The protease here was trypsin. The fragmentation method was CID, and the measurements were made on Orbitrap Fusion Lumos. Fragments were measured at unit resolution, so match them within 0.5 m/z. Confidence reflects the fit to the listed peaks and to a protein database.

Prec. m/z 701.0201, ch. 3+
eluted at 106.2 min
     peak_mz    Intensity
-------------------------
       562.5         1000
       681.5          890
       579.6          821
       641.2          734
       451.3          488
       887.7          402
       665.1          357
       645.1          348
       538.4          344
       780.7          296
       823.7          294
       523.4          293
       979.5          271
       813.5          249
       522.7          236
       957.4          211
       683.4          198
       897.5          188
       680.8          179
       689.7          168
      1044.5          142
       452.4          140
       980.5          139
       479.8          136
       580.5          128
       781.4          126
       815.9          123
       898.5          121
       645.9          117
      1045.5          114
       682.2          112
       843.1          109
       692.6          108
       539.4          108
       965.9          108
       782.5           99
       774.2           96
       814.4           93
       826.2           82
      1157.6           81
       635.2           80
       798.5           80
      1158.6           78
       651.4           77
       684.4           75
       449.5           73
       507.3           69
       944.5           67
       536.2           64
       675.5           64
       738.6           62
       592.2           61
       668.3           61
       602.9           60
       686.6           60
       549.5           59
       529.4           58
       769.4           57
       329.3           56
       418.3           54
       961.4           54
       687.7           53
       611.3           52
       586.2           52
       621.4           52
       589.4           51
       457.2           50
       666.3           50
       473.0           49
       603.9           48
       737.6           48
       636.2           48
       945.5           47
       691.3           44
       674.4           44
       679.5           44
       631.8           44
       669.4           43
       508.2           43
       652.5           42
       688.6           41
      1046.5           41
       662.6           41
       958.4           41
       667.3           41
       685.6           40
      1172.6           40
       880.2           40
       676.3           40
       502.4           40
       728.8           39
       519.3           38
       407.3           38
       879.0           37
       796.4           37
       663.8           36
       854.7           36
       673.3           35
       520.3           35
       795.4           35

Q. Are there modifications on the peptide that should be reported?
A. Yes: a TMTpro tag on the N-terminus, carbamidomethylation on C1, carbamidomethylation on C10 and a TMTpro tag on K12.

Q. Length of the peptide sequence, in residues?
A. The peptide has 12 residues.

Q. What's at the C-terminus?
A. Lysine, K.

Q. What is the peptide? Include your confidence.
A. [TMTpro]-C[Carbamidomethyl]GEFVFLMDC[Carbamidomethyl]SK[TMTpro]
Match probability: 0.99

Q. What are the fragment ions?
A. 451.3 -> y1; 538.4 -> y2; 813.5 -> y4; 944.5 -> y5; 529.4 -> y6^2; 602.9 -> y7^2; 651.4 -> b3; 798.5 -> b4; 897.5 -> b5; 1044.5 -> b6; 522.7 -> b6^2; 1157.6 -> b7; 579.6 -> b7^2; 645.1 -> b8^2; 826.2 -> b11^2; 796.4 -> y4-17; 452.4 -> y1 iso1; 539.4 -> y2 iso1; 814.4 -> y4 iso1; 898.5 -> b5 iso1; 945.5 -> y5 iso1; 1045.5 -> b6 iso1

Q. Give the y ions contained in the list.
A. y1, y2, y4, y5, y6 and y7.

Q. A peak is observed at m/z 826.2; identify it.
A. Identity of m/z 826.2: b11^2 - the first 11 residues (CGEFVFLMDCS), charge 2+.

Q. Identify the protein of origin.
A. von Willebrand factor A domain-containing protein 5A (Vwa5al1, D4A1U8), residues 396 to 407.